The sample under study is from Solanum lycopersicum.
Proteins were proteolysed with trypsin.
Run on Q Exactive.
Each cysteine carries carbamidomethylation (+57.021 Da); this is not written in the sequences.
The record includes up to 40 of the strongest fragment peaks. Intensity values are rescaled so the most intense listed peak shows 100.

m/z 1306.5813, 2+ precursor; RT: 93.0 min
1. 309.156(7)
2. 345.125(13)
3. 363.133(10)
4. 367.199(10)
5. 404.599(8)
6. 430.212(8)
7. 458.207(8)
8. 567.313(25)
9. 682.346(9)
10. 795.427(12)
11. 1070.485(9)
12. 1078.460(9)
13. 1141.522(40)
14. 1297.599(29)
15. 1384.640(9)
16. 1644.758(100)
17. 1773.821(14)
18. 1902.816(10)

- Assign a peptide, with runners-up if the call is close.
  {"GSMSISFEEPYSGVACDLDSLGYK": 0.99}

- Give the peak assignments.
  367.199,y3
567.313,y5
682.346,y6
795.427,y7
1070.485,y9
1141.522,y10
1297.599,y12
1384.640,y13
1644.758,y15
1773.821,y16
363.133,b4
345.125,b4-H2O
458.207,b5-H2O

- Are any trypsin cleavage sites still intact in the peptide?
  The peptide contains none.

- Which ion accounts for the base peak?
  m/z 1644.758 is assigned as y15, that is, the last 15 residues (PYSGVACDLDSLGYK), charge 1+.

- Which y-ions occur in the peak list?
  y3, y5, y6, y7, y9, y10, y12, y13, y15 and y16.

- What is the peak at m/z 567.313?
  The identity of the m/z 567.313 peak is y5: the last 5 residues (SLGYK), charge 1+.